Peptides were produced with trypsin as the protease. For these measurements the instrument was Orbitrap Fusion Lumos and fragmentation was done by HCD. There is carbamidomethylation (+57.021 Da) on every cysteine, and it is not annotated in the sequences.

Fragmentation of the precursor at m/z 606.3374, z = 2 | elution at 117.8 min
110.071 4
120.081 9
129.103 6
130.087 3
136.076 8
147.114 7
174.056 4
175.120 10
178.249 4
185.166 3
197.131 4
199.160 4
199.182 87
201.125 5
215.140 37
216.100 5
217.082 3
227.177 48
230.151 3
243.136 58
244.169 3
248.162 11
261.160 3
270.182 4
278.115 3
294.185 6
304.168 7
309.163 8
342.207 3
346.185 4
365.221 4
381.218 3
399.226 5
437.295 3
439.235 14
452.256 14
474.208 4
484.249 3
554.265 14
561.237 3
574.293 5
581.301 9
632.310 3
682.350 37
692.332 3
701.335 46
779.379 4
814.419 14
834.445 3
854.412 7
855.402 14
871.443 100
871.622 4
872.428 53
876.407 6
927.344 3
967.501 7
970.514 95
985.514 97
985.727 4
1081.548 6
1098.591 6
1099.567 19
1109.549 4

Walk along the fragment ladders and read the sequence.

The precursor is at m/z 606.3374, its charge is 2+, and its neutral mass is 1210.660 Da.

y ions read from the C-terminal end; the starting point is water plus a proton (19.018):
y1 147.114: +128.096 = K
y2 294.185: +147.071 = F
y3 365.221: +71.036 = A
y4 452.256: +87.035 = S
y5 581.301: +129.045 = E
y6 682.350: +101.049 = T
y7 872.428: +190.078 = W(+3.99)
y8 985.514: +113.086 = L/I
y9 1098.591: +113.077 = L/I
MH+ - last y ion: 113.08 = L/I

Spectrum assigned to LIIW[Trp->Kynurenin]TESAFK (calc. 1210.660 Da). The ladders do not distinguish L from I.

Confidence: 0.90
Ions assigned:
120.081: Imm-F
129.103: y1-H2O+
130.087: y1-NH3+
147.114: y1+
199.182: a2+
227.177: b2+
294.185: y2+
304.168: int. IW[Trp->Kynurenin]
365.221: y3+
452.256: y4+
484.249: y8-H2O++
581.301: y5+
682.350: y6+
854.412: y7-H2O+
855.402: y7-NH3+
872.428: y7+
967.501: y8-H2O+
985.514: y8+
1081.548: y9-NH3+
1098.591: y9+